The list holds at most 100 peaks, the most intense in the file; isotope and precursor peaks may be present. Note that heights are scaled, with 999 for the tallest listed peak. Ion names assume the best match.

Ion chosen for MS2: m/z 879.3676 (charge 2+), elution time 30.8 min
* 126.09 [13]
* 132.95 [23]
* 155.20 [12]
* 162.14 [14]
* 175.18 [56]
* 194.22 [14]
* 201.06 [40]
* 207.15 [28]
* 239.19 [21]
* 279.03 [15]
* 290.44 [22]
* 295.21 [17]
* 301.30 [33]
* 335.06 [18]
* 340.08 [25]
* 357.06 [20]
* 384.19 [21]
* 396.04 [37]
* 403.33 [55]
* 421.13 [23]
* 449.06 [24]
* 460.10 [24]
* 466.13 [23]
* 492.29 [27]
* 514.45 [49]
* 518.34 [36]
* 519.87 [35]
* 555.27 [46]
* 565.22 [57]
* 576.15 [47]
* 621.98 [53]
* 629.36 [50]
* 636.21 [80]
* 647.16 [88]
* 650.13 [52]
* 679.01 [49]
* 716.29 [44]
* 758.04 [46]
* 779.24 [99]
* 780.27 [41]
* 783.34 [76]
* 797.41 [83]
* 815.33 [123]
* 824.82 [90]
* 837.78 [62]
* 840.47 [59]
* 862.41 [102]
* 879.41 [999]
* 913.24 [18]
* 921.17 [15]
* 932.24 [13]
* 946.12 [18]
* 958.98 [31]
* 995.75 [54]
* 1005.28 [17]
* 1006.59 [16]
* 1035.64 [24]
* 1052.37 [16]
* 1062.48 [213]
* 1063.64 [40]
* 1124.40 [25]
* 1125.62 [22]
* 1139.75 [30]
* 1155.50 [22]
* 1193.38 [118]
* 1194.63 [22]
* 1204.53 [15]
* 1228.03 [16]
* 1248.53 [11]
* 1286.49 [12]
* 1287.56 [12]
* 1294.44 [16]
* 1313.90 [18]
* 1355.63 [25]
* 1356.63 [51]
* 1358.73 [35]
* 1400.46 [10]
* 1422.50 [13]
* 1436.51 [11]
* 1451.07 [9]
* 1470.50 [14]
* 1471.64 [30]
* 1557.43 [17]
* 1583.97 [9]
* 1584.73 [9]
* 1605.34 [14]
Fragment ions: 175.18 [y1] | 201.06 [b2] | 384.19 [b4-H2O] | 403.33 [y3] | 518.34 [y4] | 565.22 [b5] | 629.36 [y5-H2O] | 647.16 [y5] | 779.24 [y13++] | 1005.28 [y8] | 1062.48 [y9] | 1063.64 [y9 13C] | 1193.38 [y10] | 1355.63 [b12] | 1356.63 [y11] | 1470.50 [y12]
Potential peptides:
1. AESNYMGKDDEDLDR (99%)
Modifications: none
Formula: C70H108N20O31S
Mass error: -0.2 ppm
Share of listed intensity explained: 24%
Neutral mass: 1756.721 Da

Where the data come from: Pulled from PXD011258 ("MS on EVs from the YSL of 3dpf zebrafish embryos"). The sample is from Danio rerio. Experimental condition: material: extracellular vesicles. For digestion, trypsin was used. Which instrument and fragmentation? LTQ Orbitrap and HCD. Low-resolution MS/MS; allow 0.5 m/z on fragment masses.